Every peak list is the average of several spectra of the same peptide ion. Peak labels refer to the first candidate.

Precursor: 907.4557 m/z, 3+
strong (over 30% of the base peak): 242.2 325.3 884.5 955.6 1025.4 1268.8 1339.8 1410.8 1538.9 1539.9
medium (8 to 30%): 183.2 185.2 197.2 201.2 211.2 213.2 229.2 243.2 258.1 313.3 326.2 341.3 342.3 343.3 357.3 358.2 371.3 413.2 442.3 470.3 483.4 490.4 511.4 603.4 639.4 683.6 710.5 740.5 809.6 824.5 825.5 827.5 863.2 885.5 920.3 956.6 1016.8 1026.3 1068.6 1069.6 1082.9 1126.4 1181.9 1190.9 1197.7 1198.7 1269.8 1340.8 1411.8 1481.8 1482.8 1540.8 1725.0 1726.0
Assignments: 490.4 is y4, 603.4 is y5, 740.5 is y6, 827.5 is y7, 884.5 is y8, 955.6 is y9, 1068.6 is y10, 1197.7 is y11, 1268.8 is y12, 1339.8 is y13, 1410.8 is y14, 1481.8 is y15, 1538.9 is y16, 1725.0 is y17, 863.2 is y17++, 920.3 is y18++, 1025.4 is y20++, 1082.9 is y21++, 1126.4 is y22++, 1190.9 is y23++, 242.2 is b3, 341.3 is b4, 470.3 is b5, 229.2 is y2-NH3, 357.3 is y3-H2O, 809.6 is y7-H2O, 313.3 is a4, 885.5 is y8 13C, 956.6 is y9 13C, 1069.6 is y10 13C, 1198.7 is y11 13C, 1269.8 is y12 13C, 1340.8 is y13 13C, 1411.8 is y14 13C, 1482.8 is y15 13C, 1539.9 is y16 13C, 1726.0 is y17 13C
Peptide: GAIVESDPLNWGAAAAELAGSHLDEVK
Match probability: 99%
Mods: none
Chemical formula: C119H186N32O41
Theoretical neutral mass: 2719.3453 Da
Matched intensity: 70%
Backbone bonds with an ion: 20 of 26
Source protein: Phenylalanine/tyrosine ammonia-lyase (PAL1, Q8VXG7)
Protein positions: 5-31
Protein's organism: Zea mays
Residues whose order the peaks leave open: G1-I3, P8-L9, D24-K27

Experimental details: The specimen is from Zea mays. Fragmentation mode: HCD. MS2 resolution: low (0.5 m/z tolerance).